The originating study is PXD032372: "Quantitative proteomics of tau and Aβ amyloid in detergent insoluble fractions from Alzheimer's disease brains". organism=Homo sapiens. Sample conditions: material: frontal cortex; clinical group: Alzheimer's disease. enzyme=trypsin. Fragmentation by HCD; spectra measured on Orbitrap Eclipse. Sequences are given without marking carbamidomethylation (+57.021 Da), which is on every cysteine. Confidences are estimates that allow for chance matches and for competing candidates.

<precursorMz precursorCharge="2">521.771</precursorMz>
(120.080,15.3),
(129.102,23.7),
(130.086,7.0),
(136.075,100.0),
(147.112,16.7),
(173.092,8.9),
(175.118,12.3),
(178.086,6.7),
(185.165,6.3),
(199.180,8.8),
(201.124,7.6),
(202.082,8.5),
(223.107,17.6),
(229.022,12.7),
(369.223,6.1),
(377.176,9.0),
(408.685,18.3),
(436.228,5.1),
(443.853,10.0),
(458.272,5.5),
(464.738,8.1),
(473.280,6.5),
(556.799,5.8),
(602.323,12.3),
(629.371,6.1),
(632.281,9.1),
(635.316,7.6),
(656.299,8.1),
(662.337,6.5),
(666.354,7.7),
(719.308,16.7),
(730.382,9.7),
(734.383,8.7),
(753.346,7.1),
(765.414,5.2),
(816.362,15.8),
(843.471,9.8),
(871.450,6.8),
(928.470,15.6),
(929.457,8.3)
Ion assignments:
- y1 +R, 175.12
- y5, 632.28
- y6 +S, 719.31
- y7 +P, 816.36
- y7^2, 408.69
- a2, 199.18
Likeliest peptide: LLPSACPER
Chance of being right: 0.99
Formula: C44H75N13O14S; Bonds covered: 4 of 8; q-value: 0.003; From protein: Adenomatous polyposis coli protein 2 (APC2, O95996); Protein positions: 1296-1304; Observed mass: 1041.527 Da; Order not shown by the fragments: A5-E8